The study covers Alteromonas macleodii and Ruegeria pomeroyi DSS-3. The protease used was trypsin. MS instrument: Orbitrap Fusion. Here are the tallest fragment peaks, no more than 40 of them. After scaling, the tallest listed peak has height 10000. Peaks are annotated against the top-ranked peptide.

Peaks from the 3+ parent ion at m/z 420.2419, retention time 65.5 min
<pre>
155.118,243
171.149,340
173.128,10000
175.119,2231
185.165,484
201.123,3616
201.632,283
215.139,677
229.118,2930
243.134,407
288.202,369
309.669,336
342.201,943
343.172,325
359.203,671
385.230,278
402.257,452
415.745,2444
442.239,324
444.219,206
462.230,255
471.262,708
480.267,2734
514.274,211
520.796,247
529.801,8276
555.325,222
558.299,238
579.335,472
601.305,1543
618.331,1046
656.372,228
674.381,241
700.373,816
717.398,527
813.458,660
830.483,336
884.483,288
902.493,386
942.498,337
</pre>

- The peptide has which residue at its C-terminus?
  Arginine (R)

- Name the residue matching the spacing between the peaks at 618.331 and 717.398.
  Measured gap 99.067 versus residue mass 99.068: a match to valine (V).

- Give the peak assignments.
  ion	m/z
y1	175.119
y3	402.257
y3++	201.632
y5	618.331
y5++	309.669
y6	717.398
y6++	359.203
y7	830.483
y7++	415.745
y8++	480.267
y9++	529.801
y10++	579.335
b2	201.123
y3-NH3	385.230
y4-NH3	514.274
y5-NH3	601.305
y6-NH3	700.373
y7-NH3	813.458
y8-NH3	942.498
y8-H2O++	471.262
y9-H2O++	520.796
a2	173.128
internal-EL-CO	215.139
internal-VE	229.118
internal-EL	243.134
internal-VEL	342.201
internal-SEAR	444.219

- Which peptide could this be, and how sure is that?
  * TVVELVSEARR - 99%

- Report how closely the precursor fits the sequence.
  Calculated m/z 420.2420 implies an error of -0.2 ppm.

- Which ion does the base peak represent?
  m/z 173.128 is identified as a2, representing the first 2 residues (TV), charge 1+, minus CO.

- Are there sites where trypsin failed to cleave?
  1: after R10.